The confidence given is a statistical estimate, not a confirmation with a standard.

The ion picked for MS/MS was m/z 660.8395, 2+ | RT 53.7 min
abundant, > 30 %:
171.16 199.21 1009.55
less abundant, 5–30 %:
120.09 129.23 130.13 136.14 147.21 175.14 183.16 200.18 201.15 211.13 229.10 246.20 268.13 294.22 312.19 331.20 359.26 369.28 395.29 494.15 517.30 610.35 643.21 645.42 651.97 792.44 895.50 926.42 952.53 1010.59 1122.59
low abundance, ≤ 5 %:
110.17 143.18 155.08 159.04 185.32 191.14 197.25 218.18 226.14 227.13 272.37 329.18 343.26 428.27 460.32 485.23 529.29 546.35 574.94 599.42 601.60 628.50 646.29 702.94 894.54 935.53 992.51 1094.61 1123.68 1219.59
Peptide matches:
- TPIGC[Carbamidomethyl]FQGTLAR	confident, 99%
Modifications: carbamidomethylation on C5
Calculated monoisotopic mass: 1319.6656 Da
Precursor mass error: -0.9 ppm
Share of listed intensity explained: 67%
Order not fixed by the main ion series: none
Matched peaks: y1 = 175.14; y2 = 246.20; y3 = 359.26; y4 = 460.32; y5 = 517.30; y6 = 645.42; y7 = 792.44; y8 = 952.53; y9 = 1009.55; y10 = 1122.59; y11 = 1219.59; y11++ = 610.35; b2 = 199.21; b3 = 312.19; b4 = 369.28; b5 = 529.29; y2-NH3 = 229.10; y8-NH3 = 935.53; y9-NH3 = 992.51; b3-H2O = 294.22; a2 = 171.16; parent-H2O++ = 651.97; imm(F) = 120.09; y6 isotope = 646.29; y9 isotope = 1010.59; y10 isotope = 1123.68

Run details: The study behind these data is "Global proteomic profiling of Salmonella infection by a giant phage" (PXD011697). Sample conditions: organism: Salmonella enterica serovar Typhimurium; material: cells; medium: M9CA medium with glucose. Proteolytic enzyme: trypsin. The data come from Orbitrap Fusion Lumos. MS2 resolution: low (0.5 m/z tolerance).